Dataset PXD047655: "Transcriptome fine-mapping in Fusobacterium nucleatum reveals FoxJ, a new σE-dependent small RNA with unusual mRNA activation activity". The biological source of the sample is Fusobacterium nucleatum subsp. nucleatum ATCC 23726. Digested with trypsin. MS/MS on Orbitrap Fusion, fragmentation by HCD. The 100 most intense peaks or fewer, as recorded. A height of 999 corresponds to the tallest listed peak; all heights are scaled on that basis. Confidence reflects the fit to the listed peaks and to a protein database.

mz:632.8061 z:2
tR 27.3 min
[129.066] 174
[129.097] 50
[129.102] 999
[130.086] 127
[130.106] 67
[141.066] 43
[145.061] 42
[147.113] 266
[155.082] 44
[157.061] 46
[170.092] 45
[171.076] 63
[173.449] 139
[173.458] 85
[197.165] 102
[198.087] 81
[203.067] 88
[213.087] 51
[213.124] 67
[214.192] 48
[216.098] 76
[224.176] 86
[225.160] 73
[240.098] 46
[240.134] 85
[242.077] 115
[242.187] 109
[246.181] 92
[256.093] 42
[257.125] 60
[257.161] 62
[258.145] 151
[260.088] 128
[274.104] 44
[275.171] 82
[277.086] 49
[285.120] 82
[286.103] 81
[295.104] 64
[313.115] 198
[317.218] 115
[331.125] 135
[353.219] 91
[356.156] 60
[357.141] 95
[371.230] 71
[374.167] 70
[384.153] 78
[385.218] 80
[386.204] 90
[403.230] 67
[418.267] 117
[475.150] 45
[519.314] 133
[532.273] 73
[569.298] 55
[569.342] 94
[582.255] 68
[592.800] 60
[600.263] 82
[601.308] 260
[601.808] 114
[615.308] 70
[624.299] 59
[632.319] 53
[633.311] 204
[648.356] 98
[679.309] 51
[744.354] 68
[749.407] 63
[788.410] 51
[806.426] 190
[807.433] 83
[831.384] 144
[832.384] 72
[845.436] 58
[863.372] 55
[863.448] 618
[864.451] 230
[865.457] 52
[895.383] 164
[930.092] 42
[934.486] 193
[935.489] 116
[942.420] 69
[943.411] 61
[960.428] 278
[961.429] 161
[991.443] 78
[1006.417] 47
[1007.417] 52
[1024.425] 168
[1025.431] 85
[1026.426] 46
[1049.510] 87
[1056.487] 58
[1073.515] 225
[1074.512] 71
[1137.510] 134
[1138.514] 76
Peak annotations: 147.113 = y1; 246.181 = y2; 317.218 = y3; 418.267 = y4; 519.314 = y5; 648.356 = y6; 749.407 = y7; 806.426 = y8; 863.448 = y9; 934.486 = y10; 1049.510 = y11; 129.066 = b2; 216.098 = b3; 331.125 = b4; 129.102 = y1-H2O; 130.086 = y1-NH3; 788.410 = y8-H2O; 845.436 = y9-H2O; 198.087 = b3-H2O; 313.115 = b4-H2O; 384.153 = b5-H2O; 242.077 = int GSD-H2O; 256.093 = int SDA-H2O; 260.088 = int GSD; 274.104 = int SDA; 130.106 = y1-H2O iso1; 807.433 = y8 iso1; 864.451 = y9 iso1; 865.457 = y9 iso2; 935.489 = y10 iso1
Match: AGSDAGGTETTAVK [99%]
Mods: none | Theoretical neutral mass: 1263.5943 Da | Explained intensity: 45% | Backbone bonds with an ion: 12 of 13 | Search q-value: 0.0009 | Species: Fusobacterium nucleatum | Termini: one end was not made by the enzyme